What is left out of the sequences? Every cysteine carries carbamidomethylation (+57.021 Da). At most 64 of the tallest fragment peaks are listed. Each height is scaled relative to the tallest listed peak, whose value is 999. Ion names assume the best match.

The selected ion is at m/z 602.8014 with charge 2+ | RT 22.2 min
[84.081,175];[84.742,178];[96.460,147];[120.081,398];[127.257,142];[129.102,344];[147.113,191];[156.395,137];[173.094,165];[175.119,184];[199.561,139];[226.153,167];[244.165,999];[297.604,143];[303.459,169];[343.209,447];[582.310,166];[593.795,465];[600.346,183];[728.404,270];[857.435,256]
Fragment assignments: y1 +R = 175.119, y3 +PA = 343.209, y5 +EK = 600.346, y6 +Q = 728.404, a2 = 173.094, p-H2O^2 = 593.795, int KP = 226.153, K-NH3 immonium = 84.081, F immonium = 120.081
Possible sequences:
1. EAFEQEKPAR	almost certain, 99%
Molecular formula: C52H81N15O18; Calculated mass: 1203.5884 Da; Error: -0.1 ppm; Backbone bonds with an ion: 4 of 9; Taxon: Bacillus atrophaeus; Measured neutral mass: 1203.588 Da

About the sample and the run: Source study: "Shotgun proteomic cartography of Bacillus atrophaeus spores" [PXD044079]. The sample under study is from Bacillus atrophaeus ATCC 9372. The sample: strain: ATCC 9372; material: spores; extract: SDS-PAGE single band, trypsin digest. Proteolysis was carried out with trypsin. The instrument used was Q Exactive HF.